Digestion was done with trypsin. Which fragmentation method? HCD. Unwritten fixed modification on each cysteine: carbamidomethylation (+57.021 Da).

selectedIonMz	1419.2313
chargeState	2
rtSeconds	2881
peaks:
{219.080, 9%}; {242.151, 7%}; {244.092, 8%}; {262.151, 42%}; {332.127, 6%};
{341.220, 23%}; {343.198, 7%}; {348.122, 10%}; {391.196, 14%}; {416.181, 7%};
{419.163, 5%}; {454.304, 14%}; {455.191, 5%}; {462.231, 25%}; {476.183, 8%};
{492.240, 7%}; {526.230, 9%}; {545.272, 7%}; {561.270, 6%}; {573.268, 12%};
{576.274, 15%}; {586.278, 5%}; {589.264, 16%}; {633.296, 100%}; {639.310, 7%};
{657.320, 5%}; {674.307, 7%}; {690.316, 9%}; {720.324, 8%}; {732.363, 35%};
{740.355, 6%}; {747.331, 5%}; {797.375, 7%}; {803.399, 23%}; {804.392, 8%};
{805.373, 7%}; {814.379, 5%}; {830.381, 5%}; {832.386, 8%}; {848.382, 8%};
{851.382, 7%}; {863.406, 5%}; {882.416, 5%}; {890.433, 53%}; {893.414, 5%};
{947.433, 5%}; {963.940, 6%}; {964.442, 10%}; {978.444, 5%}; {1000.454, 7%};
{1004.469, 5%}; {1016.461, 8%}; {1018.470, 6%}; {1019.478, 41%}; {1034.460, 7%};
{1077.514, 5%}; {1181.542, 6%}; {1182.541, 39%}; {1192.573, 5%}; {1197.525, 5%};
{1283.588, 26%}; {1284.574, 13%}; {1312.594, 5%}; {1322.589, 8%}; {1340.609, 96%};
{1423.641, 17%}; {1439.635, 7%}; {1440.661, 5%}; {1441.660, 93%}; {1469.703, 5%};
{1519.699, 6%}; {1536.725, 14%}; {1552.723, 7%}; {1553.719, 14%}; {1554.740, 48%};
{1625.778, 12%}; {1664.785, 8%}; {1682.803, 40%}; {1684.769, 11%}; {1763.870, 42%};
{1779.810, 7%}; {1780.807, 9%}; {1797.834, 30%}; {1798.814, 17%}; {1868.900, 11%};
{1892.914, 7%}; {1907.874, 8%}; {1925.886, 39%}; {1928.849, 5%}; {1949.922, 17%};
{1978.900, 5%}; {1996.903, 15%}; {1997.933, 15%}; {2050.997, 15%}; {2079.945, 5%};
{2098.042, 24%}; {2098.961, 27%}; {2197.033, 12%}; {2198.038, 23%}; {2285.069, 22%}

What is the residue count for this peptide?
Residue count: 25.

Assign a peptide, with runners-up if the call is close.
LVQLVSFTGEPLSFELVEELDETSR
Confidence: 98%

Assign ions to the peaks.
[(262.151, "y2"), (341.220, "b3"), (454.304, "b4"), (492.240, "y4"), (589.264, "y5-H2O"), (978.444, "y8"), (1077.514, "y9"), (1192.573, "y21²⁺"), (1536.725, "y13-NH3"), (1553.719, "y13"), (1763.870, "y15"), (1892.914, "y16"), (1949.922, "y17"), (2050.997, "y18"), (2198.038, "y19"), (2285.069, "y20")]

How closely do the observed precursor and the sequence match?
Expected m/z 1419.2264; deviation +3.5 ppm.

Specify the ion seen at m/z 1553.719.
m/z 1553.719 is assigned as y13, that is, the last 13 residues (SFELVEELDETSR), charge 1+.

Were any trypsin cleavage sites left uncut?
Missed cleavages: none.